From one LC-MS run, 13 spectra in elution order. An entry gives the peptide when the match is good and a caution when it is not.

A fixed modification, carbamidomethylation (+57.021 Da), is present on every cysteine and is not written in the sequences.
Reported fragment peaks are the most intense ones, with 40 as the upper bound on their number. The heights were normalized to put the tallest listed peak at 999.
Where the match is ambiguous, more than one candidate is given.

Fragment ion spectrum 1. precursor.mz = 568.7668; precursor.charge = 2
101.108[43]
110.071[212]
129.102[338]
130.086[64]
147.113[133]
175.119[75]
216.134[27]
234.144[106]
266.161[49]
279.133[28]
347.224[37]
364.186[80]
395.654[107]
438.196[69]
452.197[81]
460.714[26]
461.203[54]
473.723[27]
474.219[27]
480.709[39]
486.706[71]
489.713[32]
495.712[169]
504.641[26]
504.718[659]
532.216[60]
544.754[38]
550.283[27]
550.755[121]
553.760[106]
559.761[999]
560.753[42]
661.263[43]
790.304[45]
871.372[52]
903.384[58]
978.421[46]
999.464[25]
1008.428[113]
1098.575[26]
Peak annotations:
147.113  y1
234.144  y2
347.224  y3
871.372  y7
999.464  y8
266.161  b2
532.216  b4
661.263  b5
790.304  b6
395.654  b6^2
903.384  b7
452.197  b7^2
495.712  b8^2
129.102  y1-H2O
130.086  y1-NH3
216.134  y2-H2O
486.706  b8-H2O^2
559.761  precursor-H2O^2
101.108  imm. K
110.071  imm. H
Interpretation: HKVEEELSK plus a calcium ion in place of two protons (+37.947 Da), site not determined
Chance of being right: 90%
Other candidates: n/a

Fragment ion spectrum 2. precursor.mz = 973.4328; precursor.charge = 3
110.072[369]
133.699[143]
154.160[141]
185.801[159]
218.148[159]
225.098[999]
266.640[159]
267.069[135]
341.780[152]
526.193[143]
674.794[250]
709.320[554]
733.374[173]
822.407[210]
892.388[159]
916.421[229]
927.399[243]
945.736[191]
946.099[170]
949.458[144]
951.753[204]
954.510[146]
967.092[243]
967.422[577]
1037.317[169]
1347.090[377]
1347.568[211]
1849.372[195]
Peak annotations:
218.148  y2
674.794  y12^2
916.421  y17^2
1347.090  y25^2
225.098  b2
967.092  precursor-H2O^3
967.422  precursor-NH3^3
110.072  imm. H
Interpretation: HSPAETTNM(+15.99)TPTAVDGNTHQEEGFMAK selected as M+1
Chance of being right: 55%
Other candidates: n/a

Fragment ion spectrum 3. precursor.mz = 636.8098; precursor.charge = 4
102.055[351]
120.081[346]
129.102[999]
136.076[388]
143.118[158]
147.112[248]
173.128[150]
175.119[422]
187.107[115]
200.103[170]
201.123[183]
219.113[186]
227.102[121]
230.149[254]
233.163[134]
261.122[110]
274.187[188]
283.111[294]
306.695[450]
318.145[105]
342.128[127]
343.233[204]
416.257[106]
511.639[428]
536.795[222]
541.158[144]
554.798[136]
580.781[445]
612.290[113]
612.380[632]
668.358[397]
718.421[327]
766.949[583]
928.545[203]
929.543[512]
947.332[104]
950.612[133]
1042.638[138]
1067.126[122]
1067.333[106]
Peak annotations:
175.119  y1
274.187  y2
416.257  y4
612.380  y6
306.695  y6^2
950.612  y9
718.421  y13^2
766.949  y14^2
511.639  y14^3
668.358  y18^3
541.158  b4
283.111  a2
227.102  internal PE
342.128  internal DPE
102.055  imm. E
136.076  imm. Y
Interpretation: M(+15.99)YDDPEDEPPMKEPLKPVAAVR selected as M+1
Chance of being right: 90%
Other candidates: n/a
Modifications: oxidation on M1 | Residues whose order the peaks leave open: M1-D4, P5-E8, P10-E13, P14-K16, P17-V18

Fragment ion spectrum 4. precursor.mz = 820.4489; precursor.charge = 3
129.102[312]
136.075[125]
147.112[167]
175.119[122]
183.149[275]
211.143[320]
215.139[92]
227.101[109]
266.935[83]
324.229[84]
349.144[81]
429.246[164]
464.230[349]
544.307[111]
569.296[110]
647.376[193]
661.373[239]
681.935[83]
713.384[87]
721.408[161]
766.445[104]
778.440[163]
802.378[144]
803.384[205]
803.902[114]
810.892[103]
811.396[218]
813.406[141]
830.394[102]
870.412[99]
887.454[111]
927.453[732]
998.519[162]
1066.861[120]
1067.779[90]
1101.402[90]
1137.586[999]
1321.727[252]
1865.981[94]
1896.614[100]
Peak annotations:
147.112  y1
429.246  y4
830.394  y8
927.453  y9
464.230  y9^2
1137.586  y11
569.296  y11^2
544.307  b5
813.406  b8
998.519  b10
1321.727  b13
661.373  b13^2
766.445  b15^2
129.102  y1-H2O
183.149  internal PL-CO
211.143  internal PL
324.229  internal PLI
Interpretation: KSSQLGPN(+0.98)GKPLIPLPSGEQPGQK selected as M+1
Chance of being right: 90%
Other candidates: n/a
Modifications: deamidation on N8 | Residues whose order the peaks leave open: K1-L5, G6-N8, G9-K10, P11-I13, P14-L15, S17-Q20, P21-Q23

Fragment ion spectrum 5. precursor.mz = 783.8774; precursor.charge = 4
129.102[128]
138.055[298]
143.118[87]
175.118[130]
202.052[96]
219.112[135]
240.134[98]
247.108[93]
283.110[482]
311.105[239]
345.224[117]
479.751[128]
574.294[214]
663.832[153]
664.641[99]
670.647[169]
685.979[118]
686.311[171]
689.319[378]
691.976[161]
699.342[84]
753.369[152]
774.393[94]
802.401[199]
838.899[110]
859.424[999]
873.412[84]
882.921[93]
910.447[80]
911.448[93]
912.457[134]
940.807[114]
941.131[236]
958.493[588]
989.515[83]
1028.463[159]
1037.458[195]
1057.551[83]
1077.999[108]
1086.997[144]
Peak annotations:
175.118  y1
345.224  y3
574.294  y5
689.319  y6
802.401  y7
859.424  y8
958.493  y9
479.751  y9^2
1057.551  y10
989.515  y18^2
940.807  y26^3
311.105  b2
1037.458  b18^2
691.976  b18^3
1086.997  b19^2
912.457  y17-NH3^2
247.108  b2-CH4SO
1028.463  b18-H2O^2
1077.999  b19-H2O^2
283.110  a2
Interpretation: M(+15.99)YSAEVNDQVHRPSIQDSVVGLDNDVAR selected as M+2
Chance of being right: 90%
Other candidates: n/a
Modifications: oxidation on M1 | Residues whose order the peaks leave open: M1-Y2, S3-V10, H11-S18, N24-D25, V26-A27

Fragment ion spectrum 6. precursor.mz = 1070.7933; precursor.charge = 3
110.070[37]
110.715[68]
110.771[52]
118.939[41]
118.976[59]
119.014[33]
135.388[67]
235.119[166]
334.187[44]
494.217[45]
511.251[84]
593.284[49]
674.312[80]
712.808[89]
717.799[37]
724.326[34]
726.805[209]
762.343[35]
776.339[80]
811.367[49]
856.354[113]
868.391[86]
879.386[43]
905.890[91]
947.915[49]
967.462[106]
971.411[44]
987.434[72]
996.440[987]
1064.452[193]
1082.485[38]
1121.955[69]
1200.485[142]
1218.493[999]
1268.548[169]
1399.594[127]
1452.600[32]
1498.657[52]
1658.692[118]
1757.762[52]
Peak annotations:
511.251  y5
674.312  y6
811.367  y7
868.391  y8
967.462  y9
1082.485  y10
1268.548  y12
1399.594  y13
1498.657  y14
1658.692  y15
1757.762  y16
879.386  y16^2
947.915  y17^2
996.440  y18^2
1218.493  b10
1452.600  b12
726.805  b12^2
776.339  b13^2
856.354  b14^2
905.890  b15^2
971.411  b16^2
1121.955  b19^2
987.434  y18-H2O^2
1200.485  b10-H2O
717.799  b12-H2O^2
235.119  internal PH
334.187  internal PHV
494.217  internal PHVC
593.284  internal PHVCV
724.326  internal PHVCVM
110.070  imm. H
Interpretation: EGLEEEMERDPHVCVMGEDVGHYGGSYK selected as M+1
Chance of being right: 85%
Other candidates: n/a
Modifications: only the fixed ones | Residues whose order the peaks leave open: E1-D10, G17-E18, G24-K28

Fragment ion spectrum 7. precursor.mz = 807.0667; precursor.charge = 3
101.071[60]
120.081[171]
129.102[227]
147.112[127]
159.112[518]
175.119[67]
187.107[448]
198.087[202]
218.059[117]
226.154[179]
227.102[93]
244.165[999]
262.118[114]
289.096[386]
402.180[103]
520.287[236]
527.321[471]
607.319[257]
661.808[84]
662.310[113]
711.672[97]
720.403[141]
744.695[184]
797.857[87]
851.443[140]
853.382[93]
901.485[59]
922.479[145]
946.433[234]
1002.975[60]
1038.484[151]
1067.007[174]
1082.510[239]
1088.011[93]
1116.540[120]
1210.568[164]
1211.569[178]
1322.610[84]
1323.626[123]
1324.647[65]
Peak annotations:
147.112  y1
244.165  y2
527.321  y5
901.485  y8
1002.975  y18^2
1067.007  y20^2
711.672  y20^3
1116.540  y21^2
744.695  y21^3
187.107  b2
1038.484  b11
946.433  b18^2
1088.011  b21^2
129.102  y1-H2O
226.154  y2-H2O
159.112  a2
101.071  imm. Q
120.081  imm. F
Interpretation: SVVGAADHDSVFGQFMKDPSVPK selected as M+1
Chance of being right: 90%
Other candidates: n/a
Modifications: none | Residues whose order the peaks leave open: S1-V2, G4-A5, A6-V11, F12-F15, M16-D18, P19-V21

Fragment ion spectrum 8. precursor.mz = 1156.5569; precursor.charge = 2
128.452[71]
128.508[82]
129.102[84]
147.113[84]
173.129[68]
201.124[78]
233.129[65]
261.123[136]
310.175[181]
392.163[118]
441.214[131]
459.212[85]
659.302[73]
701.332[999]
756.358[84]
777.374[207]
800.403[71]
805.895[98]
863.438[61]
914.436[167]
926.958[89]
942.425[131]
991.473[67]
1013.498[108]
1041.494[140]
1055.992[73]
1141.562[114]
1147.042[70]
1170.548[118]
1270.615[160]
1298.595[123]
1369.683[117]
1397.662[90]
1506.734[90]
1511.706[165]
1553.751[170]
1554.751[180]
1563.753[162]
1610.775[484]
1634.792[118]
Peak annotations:
147.113  y1
310.175  y2
441.214  y3
701.332  y5
800.403  y6
914.436  y7
1013.498  y8
1141.562  y10
1270.615  y11
1369.683  y12
1506.734  y13
1563.753  y14
1634.792  y15
926.958  y17^2
991.473  y18^2
1055.992  y19^2
201.124  b2
459.212  b4
942.425  b9
1041.494  b10
1170.548  b11
1298.595  b13
1397.662  b14
1511.706  b15
756.358  b15^2
1610.775  b16
805.895  b16^2
129.102  y1-H2O
659.302  b6-H2O
173.129  a2
1147.042  precursor-H2O^2
233.129  internal PY-CO
261.123  internal PY
392.163  internal PYM
Interpretation: TVEEFAAGHVEGAVNVPYMYK selected as M+1
Chance of being right: 99%
Other candidates: n/a
Modifications: none | Residues whose order the peaks leave open: T1-V2, F5-A6, G12-A13, P17-Y18

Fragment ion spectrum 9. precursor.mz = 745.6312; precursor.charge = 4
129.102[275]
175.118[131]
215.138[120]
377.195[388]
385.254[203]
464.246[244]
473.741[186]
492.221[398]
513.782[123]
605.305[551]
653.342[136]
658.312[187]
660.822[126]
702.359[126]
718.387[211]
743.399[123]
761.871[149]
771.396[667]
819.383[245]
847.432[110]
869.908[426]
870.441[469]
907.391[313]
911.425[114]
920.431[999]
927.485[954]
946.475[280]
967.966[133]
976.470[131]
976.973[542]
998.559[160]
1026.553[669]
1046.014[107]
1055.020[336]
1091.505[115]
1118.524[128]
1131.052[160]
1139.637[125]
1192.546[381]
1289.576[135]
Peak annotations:
175.118  y1
377.195  y3
492.221  y4
605.305  y5
718.387  y6
847.432  y7
976.470  y8
1091.505  y9
1192.546  y10
660.822  y11^2
761.871  y13^2
819.383  y14^2
869.908  y15^2
920.431  y16^2
976.973  y17^2
1055.020  y19^2
658.312  b6
771.396  b7
927.485  b9
464.246  b9^2
1026.553  b10
513.782  b10^2
1139.637  b11
1131.052  b21^2
911.425  y16-H2O^2
967.966  y17-H2O^2
1046.014  y19-H2O^2
743.399  a7
998.559  a10
215.138  internal LT
Interpretation: LREDGSLVGVLTTDTTKTDEEILDMAR selected as M+1
Chance of being right: 99%
Other candidates: n/a
Modifications: none | Residues whose order the peaks leave open: L1-S6, M25-A26

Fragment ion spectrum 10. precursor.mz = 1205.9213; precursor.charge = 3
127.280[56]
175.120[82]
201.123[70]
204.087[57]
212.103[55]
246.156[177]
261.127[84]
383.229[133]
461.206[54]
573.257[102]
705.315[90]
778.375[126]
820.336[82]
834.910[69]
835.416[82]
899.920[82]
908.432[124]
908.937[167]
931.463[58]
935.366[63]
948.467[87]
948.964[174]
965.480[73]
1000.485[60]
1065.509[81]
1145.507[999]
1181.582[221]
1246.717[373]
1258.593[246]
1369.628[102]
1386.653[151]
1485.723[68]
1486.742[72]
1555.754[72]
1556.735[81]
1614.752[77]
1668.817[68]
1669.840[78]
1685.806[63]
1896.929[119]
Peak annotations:
175.120  y1
246.156  y2
705.315  y6
820.336  y7
935.366  y8
1145.507  y10
573.257  y10^2
1258.593  y11
1386.653  y12
1485.723  y13
1614.752  y14
1685.806  y15
1181.582  b11
1555.754  b14
778.375  b14^2
1668.817  b15
834.910  b15^2
908.432  b16^2
1000.485  b18^2
1369.628  y12-NH3
899.920  b16-NH3^2
212.103  internal PN
261.127  internal LM(+15.99)
461.206  internal M(+15.99)LAE
835.416  b15^2 13C
908.937  b16^2 13C
Interpretation: LILGTHTSDNEPNYLM(+15.99)LAEVQLPLDDTENDAR selected as M+2
Chance of being right: 90%
Other candidates: n/a
Modifications: oxidation on M16 | Residues whose order the peaks leave open: L1-E11, P12-Y14, P23-L24, T27-D30

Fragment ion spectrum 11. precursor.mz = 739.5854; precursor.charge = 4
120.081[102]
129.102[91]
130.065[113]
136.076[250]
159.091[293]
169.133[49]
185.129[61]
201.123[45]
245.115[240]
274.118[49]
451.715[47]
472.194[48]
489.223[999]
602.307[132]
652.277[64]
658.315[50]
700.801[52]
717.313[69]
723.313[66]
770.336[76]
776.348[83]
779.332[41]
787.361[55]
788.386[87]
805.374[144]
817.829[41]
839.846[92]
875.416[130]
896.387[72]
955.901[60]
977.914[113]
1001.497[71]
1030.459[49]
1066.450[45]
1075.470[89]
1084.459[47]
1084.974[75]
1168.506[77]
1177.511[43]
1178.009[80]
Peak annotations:
489.223  y4
245.115  y4^2
602.307  y5
788.386  y6
875.416  y7
700.801  y12^2
839.846  y14^2
896.387  y15^2
977.914  y16^2
805.374  b7
451.715  b8^2
1001.497  b9
1177.511  b20^2
472.194  y4-NH3
658.315  b6-H2O
787.361  b7-H2O
1075.470  b19-H2O^2
1168.506  b20-H2O^2
201.123  internal IS
274.118  internal SW
120.081  imm. F
136.076  imm. Y
159.091  imm. W
1178.009  b20^2 13C
Interpretation: EGVKDFEPVYLYDEGSTISWIPCGR and a calcium ion in place of two protons (+37.947 Da), position not fixed by the fragments
Chance of being right: 40%
Other candidates: n/a

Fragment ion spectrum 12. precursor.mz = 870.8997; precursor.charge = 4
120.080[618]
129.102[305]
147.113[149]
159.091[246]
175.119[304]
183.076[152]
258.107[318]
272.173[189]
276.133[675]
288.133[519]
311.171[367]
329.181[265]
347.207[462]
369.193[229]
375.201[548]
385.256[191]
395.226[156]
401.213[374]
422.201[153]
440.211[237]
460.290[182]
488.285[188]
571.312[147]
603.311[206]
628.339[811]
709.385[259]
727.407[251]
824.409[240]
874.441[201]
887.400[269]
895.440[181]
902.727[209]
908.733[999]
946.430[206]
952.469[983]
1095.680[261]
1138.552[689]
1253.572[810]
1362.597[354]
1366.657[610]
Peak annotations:
175.119  y1
401.213  y3
571.312  y5
628.339  y6
727.407  y7
874.441  y8
1362.597  y24^2
908.733  y24^3
946.430  y25^3
258.107  b3
183.076  b2-H2O
440.211  b5-H2O
1138.552  b11-H2O
288.133  internal TW
329.181  internal AGVT
120.080  imm. F
159.091  imm. W
Interpretation: EAGVTWIPSNTFSYYDHVLDTTAM(+15.99)VGAVPER + a calcium ion in place of two protons (+37.947 Da) (site open)
Chance of being right: 40%
Other candidates: n/a

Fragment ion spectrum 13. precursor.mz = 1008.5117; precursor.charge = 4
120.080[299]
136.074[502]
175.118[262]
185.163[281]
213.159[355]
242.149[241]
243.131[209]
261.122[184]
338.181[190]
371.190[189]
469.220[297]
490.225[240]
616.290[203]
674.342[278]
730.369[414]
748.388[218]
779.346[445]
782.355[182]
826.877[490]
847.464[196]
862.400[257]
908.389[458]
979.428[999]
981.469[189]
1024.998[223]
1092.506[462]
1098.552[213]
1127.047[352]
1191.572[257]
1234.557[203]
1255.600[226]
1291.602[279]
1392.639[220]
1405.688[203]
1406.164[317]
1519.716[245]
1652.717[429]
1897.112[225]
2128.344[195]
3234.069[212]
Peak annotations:
175.118  y1
338.181  y2
469.220  y3
616.290  y4
779.346  y5
908.389  y6
979.428  y7
490.225  y7^2
1092.506  y8
1291.602  y11
1392.639  y12
826.877  y14^2
862.400  y15^2
1255.600  y22^2
242.149  b3
371.190  b4
748.388  b7
847.464  b8
730.369  b7-H2O
185.163  internal IV-CO
213.159  internal IV
243.131  internal LE
261.122  internal PY
674.342  internal PATLQY
120.080  imm. F
136.074  imm. Y
Interpretation: GALEYTIVVAETANSPATLQYLAPYTGAALAEYFMYR selected as M+2
Chance of being right: 85%
Other candidates: n/a
Modifications: none | Residues whose order the peaks leave open: G1-L3, Y5-I7, V9-S15, P16-L22, P24-Y25, G27-A29

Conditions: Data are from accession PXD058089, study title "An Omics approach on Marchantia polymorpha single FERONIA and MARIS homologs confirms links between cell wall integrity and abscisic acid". The material is from Marchantia polymorpha. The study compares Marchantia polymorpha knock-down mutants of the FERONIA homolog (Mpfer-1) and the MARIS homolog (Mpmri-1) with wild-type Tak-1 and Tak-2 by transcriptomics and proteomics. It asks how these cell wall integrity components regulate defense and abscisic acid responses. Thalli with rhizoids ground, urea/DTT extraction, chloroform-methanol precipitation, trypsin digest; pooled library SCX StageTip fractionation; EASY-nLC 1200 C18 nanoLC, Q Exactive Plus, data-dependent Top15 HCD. Experimental condition: run type: fraction series; material: thallus with rhizoids; pooled conditions: Tak-1, Tak-2, Mpfer-1, Mpmri-1; extract: strong cation exchange fractionation; fraction: SCX fraction 8. The proteins underwent trypsin digestion. Spectra were recorded on Q Exactive Plus using HCD fragmentation.